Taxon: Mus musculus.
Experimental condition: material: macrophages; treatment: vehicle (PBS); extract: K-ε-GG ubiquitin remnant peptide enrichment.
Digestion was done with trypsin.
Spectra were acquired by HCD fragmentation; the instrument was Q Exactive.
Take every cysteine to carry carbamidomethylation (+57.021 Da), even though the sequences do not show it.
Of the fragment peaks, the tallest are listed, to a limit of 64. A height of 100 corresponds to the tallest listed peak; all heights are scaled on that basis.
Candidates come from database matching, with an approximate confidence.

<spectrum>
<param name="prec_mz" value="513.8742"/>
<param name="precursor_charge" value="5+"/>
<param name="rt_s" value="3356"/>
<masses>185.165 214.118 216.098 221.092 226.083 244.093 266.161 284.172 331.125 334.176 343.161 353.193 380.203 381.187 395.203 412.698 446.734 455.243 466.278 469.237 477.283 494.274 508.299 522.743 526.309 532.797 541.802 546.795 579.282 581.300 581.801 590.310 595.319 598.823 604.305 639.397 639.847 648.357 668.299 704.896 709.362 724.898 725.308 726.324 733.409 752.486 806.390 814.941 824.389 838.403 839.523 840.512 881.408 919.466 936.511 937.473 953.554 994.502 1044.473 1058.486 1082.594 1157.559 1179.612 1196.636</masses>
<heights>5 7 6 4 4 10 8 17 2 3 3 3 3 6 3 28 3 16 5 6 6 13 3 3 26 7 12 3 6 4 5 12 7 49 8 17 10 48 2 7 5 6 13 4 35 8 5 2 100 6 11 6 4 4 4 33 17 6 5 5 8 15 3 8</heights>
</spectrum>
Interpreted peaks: 284.17 (y2) | 526.31 (y3) | 639.40 (y4) | 953.55 (y7) | 477.28 (y7^2+) | 1082.59 (y8) | 541.80 (y8^2+) | 1196.64 (y9) | 598.82 (y9^2+) | 648.36 (y10^2+) | 704.90 (y11^2+) | 733.41 (y12^2+) | 814.94 (y13^2+) | 381.19 (b4) | 494.27 (b5) | 595.32 (b6) | 709.36 (b8) | 824.39 (b9) | 412.70 (b9^2+) | 937.47 (b10) | 469.24 (b10^2+) | 1157.56 (b12) | 579.28 (b12^2+) | 266.16 (y2-H2O) | 508.30 (y3-H2O) | 532.80 (y8-H2O^2+) | 1179.61 (y9-NH3) | 590.31 (y9-NH3^2+) | 639.85 (y10-NH3^2+) | 724.90 (y12-NH3^2+) | 919.47 (b10-H2O) | 353.19 (a4) | 466.28 (a5) | 214.12 (internal-VN) | 216.10 (internal-TGG) | 221.09 (internal-YG) | 226.08 (internal-NE-H2O) | 244.09 (internal-NE) | 331.13 (internal-ENS) | 334.18 (internal-IYG) | 343.16 (internal-VNE) | 380.20 (internal-K(gg)H) | 395.20 (internal-GSHI)
Matches:
#1 VGSHITGGDIYGIVNENSLIK(gg)HK - 0.99
Modified residues: a diglycine remnant of ubiquitin on K21; Error: -0.0 ppm; Matched intensity: 82%; Bonds covered: 15 of 22; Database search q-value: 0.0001; Protein: V-type proton ATPase catalytic subunit A (Atp6v1a, P50516); Residues: 143-165; Species: Mus musculus